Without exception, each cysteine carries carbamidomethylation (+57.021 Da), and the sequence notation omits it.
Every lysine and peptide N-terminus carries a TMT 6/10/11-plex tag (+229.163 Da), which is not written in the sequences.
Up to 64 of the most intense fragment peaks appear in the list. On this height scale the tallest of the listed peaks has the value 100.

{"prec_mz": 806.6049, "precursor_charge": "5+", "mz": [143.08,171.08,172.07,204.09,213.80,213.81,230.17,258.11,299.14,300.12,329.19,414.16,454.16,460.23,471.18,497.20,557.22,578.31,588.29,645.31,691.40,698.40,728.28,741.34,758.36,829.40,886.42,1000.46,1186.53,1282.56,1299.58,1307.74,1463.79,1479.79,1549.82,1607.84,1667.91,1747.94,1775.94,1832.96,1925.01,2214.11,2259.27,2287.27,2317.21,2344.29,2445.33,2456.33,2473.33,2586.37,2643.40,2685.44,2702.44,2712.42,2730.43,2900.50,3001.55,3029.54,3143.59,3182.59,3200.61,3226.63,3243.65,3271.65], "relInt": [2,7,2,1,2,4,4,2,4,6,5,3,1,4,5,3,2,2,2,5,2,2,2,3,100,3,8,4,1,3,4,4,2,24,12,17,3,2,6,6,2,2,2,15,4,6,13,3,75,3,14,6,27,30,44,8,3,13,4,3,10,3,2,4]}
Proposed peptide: none found

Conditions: Sample source (organism): Homo sapiens. Sample details: material: esophageal biopsy; multiplexed: Barrett's esophagus, paired adjacent normal and non-Barrett's control biopsies. Digested with trypsin. Which instrument? Q Exactive HF-X. Charge deconvolution was applied to those fragments whose charge was readable.